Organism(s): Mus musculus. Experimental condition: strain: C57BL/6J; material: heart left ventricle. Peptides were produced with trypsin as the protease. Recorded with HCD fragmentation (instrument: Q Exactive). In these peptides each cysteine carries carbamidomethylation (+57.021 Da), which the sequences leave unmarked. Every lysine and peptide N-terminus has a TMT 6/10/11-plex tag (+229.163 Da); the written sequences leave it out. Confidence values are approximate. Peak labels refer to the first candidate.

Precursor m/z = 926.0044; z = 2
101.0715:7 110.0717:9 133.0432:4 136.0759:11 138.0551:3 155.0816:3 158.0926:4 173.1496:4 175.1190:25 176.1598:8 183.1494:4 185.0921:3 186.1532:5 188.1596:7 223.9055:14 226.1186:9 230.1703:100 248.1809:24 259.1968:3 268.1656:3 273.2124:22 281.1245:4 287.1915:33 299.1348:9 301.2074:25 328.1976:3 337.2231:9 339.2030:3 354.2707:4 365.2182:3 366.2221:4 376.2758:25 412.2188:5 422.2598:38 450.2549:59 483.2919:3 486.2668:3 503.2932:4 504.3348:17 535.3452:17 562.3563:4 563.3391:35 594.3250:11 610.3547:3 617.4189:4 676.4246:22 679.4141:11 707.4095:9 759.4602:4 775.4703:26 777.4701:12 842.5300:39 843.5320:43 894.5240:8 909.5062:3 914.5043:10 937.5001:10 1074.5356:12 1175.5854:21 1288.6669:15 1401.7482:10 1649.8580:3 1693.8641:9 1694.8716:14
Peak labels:
175.1190: y1 +R
503.2932: y5
914.5043: y9
1074.5356: y10 +C
1175.5854: y11 +T
1288.6669: y12 +L
1401.7482: y13 +I
287.1915: b1 +G
450.2549: b2 +Y
563.3391: b3 +I
676.4246: b4 +L
777.4701: b5 +T
937.5001: b6 +C
158.0926: y1-NH3
328.1976: y3-NH3
486.2668: y5-NH3
759.4602: b5-H2O
259.1968: a1
422.2598: a2
535.3452: a3
909.5062: a6
185.0921: PS internal
281.1245: PSN-H2O internal
299.1348: PSN internal
412.2188: PSNL internal
133.0432: imm(C(cam))
136.0759: imm(Y)
230.1703: intact tag
ID: GYILTCPSNLGTGLR
Match confidence: confident
Modifications: only the fixed ones
Molecular formula: C78[13C]4H136N21[15N]O24S
Monoisotopic mass: 1849.9923 Da
Share of listed intensity explained: 55%
Cleavages seen: 8 of 14
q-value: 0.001
Measured neutral mass: 1849.994 Da
Termini: one end was not made by the enzyme
Order not fixed by the main ion series: P7-L10, G11-L14